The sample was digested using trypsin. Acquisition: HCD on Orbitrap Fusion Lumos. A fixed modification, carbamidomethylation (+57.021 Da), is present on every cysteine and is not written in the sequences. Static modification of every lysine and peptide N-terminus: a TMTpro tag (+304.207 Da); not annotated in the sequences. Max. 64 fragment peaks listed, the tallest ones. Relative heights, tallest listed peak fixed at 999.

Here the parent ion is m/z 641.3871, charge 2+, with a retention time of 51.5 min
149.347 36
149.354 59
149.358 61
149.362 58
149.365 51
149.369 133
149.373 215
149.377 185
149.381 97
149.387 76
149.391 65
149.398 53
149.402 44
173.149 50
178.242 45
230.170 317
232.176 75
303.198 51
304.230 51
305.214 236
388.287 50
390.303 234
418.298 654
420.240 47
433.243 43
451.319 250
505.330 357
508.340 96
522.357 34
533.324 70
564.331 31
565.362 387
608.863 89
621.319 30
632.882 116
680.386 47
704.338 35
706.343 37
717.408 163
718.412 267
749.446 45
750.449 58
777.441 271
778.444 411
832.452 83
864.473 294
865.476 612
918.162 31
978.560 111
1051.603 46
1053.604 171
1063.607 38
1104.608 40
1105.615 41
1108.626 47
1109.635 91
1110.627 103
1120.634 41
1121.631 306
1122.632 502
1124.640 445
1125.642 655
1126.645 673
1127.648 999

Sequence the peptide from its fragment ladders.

The precursor appears at m/z 641.3871 with charge 2+; its neutral mass is 1280.760 Da.

Beginning at water plus a proton (19.018), read the y ions from the C-terminus:
y1 451.319: +432.301 = K(+304.21)
y2 508.340: +57.021 = G
y3 565.362: +57.022 = G
y4 680.386: +115.024 = D
y5 777.441: +97.055 = P
y6 864.473: +87.032 = S
Delta mass, final y ion to intact peptide (MH+): 417.29 = L/I with the terminal +304.21

The b series goes from the N-terminus, and its starting value is a proton (1.007):
b1 418.298: +417.291 = L/I with the terminal +304.21
b2 505.330: +87.032 = S
b4 717.408: +212.078 = a gap that could be D + P
The last b ion falls 546.35 short of MH+ minus water, which corresponds to a gap that could be K(+304.21) + N

LSPDGGK, calculated mass 1280.759 Da, is the peptide that was matched. The ladders do not distinguish L from I.

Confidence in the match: 90%
Other possibilities: ISPDGGK (5%)
Fragment assignments for the first candidate: {"cleaved tag": 305.214, "a1": 390.303, "b1": 418.298, "y1": 451.319, "b2": 505.330, "y2": 508.340, "y3": 565.362, "y4": 680.386, "b4": 717.408, "y5": 777.441, "y6": 864.473}